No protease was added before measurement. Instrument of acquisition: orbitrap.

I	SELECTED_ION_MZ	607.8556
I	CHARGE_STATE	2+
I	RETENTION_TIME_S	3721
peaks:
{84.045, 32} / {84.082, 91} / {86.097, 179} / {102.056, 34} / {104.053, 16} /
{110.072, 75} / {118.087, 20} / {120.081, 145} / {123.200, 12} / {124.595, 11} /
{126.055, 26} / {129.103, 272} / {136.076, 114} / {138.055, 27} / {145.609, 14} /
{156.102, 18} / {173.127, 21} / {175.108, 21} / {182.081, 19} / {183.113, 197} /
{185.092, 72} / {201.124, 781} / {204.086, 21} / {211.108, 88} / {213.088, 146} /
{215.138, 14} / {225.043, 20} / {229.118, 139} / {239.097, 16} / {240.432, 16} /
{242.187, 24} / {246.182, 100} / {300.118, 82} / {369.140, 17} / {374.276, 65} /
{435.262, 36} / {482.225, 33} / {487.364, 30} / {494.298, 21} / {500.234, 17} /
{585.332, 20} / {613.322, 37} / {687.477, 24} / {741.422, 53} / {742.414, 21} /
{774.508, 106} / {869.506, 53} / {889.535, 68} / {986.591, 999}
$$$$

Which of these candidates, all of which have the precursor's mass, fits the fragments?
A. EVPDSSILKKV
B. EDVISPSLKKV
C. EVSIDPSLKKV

Answer: A, EVPDSSILKKV. Looking at matched b and y ions, we get 9 for A, 4 for B and 6 for C.

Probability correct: 0.99
Fragment ions: 84.045 -> Imm-E-H2O, 84.082 -> Imm-K-NH3, 86.097 -> Imm-L/I, 102.056 -> a1, 118.087 -> y1, 185.092 -> internal PD-CO, 201.124 -> a2, 211.108 -> b2-H2O, 213.088 -> internal PD, 229.118 -> b2, 242.187 -> internal LK, 246.182 -> y2, 300.118 -> internal PDS, 374.276 -> y3, 487.364 -> y4, 500.234 -> internal PDSSI, 613.322 -> internal PDSSIL, 687.477 -> y6, 774.508 -> y7, 889.535 -> y8, 986.591 -> y9